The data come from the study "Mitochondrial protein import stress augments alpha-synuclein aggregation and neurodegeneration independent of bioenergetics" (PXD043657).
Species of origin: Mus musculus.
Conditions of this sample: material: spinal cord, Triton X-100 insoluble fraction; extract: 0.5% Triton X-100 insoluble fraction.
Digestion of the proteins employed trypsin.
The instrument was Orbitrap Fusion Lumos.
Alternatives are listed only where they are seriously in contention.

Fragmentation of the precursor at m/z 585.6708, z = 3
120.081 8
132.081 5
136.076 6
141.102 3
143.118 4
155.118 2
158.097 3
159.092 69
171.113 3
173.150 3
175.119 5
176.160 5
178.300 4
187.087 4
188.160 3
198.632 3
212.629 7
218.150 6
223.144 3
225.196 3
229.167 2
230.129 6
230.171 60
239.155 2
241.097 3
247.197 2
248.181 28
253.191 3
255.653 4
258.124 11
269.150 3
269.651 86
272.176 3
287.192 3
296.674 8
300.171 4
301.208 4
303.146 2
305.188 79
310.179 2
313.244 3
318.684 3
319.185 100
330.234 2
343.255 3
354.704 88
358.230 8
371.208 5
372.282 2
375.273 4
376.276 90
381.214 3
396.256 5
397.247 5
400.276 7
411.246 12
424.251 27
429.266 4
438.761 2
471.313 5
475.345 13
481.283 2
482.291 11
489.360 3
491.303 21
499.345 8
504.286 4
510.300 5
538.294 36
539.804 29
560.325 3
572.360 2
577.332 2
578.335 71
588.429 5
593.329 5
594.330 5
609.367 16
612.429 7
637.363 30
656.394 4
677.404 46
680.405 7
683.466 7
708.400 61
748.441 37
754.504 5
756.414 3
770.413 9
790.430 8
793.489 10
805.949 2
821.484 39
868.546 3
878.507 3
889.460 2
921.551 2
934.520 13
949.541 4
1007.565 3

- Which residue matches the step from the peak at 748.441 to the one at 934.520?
  For a gap of 186.079, the match is tryptophan (W), with residue mass 186.079.

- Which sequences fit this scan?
  (tmt)-GHNVALWAVSDK(tmt)
ID confidence: secure, 99%

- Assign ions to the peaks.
  319.185 = b4++, 376.276 = y1, 354.704 = b5++, 269.651 = b3++, 578.335 = y3, 159.092 = imm. W, 708.400 = b5, 230.171 = intact tag, 677.404 = y4, 821.484 = b6, 748.441 = y5, 538.294 = b3, 637.363 = b4, 539.804 = b8++, 424.251 = b2, 491.303 = y2, 609.367 = a4, 934.520 = y6, 411.246 = b6++, 258.124 = internal WA, 793.489 = a6, 212.629 = b2++, 680.405 = a5, 230.129 = internal WA-CO, 510.300 = a3, 371.208 = internal ALW, 396.256 = a2, 300.171 = internal LW, 504.286 = b7++, 143.118 = internal VA-CO, 171.113 = internal VA, 1007.565 = b7, 272.176 = internal LW-CO, 287.192 = b1, 560.325 = y3-H2O, 310.179 = b4-H2O++

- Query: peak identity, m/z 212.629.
  The peak at m/z 212.629 comes from b2++, that is, the first 2 residues (GH), charge 2+.

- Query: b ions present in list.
  b1, b2, b3, b4, b5, b6, b7 and b8.

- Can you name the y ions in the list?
  y1, y2, y3, y4, y5 and y6.